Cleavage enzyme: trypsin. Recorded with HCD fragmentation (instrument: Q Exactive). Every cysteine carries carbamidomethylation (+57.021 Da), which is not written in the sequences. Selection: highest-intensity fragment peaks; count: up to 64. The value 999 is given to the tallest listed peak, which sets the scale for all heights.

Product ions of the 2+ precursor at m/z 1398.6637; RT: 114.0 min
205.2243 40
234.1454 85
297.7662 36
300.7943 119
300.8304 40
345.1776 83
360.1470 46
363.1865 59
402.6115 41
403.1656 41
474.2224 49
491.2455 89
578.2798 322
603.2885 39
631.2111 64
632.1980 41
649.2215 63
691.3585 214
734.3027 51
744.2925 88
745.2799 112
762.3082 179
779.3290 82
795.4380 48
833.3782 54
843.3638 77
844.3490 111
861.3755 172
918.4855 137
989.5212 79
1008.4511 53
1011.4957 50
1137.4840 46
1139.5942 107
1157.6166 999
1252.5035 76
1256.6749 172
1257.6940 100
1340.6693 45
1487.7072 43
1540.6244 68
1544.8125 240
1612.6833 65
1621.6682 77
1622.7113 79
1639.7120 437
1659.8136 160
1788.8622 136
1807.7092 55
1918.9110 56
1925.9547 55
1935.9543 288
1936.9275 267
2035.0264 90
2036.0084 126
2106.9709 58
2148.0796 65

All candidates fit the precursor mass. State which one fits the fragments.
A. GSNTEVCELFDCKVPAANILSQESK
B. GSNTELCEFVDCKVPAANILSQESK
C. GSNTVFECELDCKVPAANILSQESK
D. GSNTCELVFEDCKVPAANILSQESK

Answer: D
Totals of matched b and y ions: 16 for A, 18 for B, 16 for C and 24 for D.

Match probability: 0.99
Peak annotations:
y2: 234.1454
y3: 363.1865
y4: 491.2455
y5: 578.2798
y6: 691.3585
y8: 918.4855
y9: 989.5212
y11: 1157.6166
y12: 1256.6749
y14: 1544.8125
y15: 1659.8136
y16: 1788.8622
y17: 1935.9543
y18: 2035.0264
y19: 2148.0796
b4: 360.1470
b6: 649.2215
b7: 762.3082
b8: 861.3755
b9: 1008.4511
b10: 1137.4840
b11: 1252.5035
b13: 1540.6244
b14: 1639.7120
y3-H2O: 345.1776
y4-NH3: 474.2224
y11-H2O: 1139.5942
y17-NH3: 1918.9110
b6-H2O: 631.2111
b6-NH3: 632.1980
b7-H2O: 744.2925
b7-NH3: 745.2799
b8-H2O: 843.3638
b8-NH3: 844.3490
b14-H2O: 1621.6682
b14-NH3: 1622.7113
a8: 833.3782
internal CEL: 403.1656